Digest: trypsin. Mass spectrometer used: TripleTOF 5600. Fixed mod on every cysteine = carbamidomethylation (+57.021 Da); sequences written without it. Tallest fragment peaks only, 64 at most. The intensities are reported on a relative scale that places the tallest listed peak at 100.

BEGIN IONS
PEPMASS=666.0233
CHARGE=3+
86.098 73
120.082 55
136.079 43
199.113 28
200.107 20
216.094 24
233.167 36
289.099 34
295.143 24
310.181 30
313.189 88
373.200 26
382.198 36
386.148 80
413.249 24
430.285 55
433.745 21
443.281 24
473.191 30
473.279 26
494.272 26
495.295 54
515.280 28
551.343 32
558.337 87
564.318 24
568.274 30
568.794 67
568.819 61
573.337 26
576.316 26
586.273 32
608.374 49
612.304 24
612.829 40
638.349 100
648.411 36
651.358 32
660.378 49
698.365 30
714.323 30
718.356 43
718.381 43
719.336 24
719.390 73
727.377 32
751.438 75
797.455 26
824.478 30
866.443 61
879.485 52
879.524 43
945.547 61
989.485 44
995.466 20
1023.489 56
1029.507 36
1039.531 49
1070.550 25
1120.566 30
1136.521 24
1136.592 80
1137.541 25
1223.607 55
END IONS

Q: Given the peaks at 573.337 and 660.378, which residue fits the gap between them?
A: Gap of 87.041 observed, consistent with residue mass 87.032 for serine (S).

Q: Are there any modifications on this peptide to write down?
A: No, there is none to report.

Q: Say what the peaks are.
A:
ion	m/z
y2	310.181
y5	638.349
y6	751.438
y7	879.485
y8	1039.531
y9	1136.592
y9^2	568.794
y10	1223.607
y10^2	612.304
b3	313.189
b5	573.337
b6	660.378
internal-PCQ	386.148
internal-PCQISQ	714.323
immonium L/I	86.098
immonium F	120.082

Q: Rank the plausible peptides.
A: IAQLFSISPCQISQIYK (0.99)

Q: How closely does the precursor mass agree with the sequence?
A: Using the theoretical m/z of 666.0239, one obtains an error of -0.9 ppm.

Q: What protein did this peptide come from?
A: Alpha-globin transcription factor CP2 (TFCP2, Q12800), residues 444 to 460.

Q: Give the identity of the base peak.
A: Ion y5 is the peak at m/z 638.349: the last 5 residues (SQIYK), charge 1+.

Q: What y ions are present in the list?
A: y2, y5, y6, y7, y8, y9 and y10.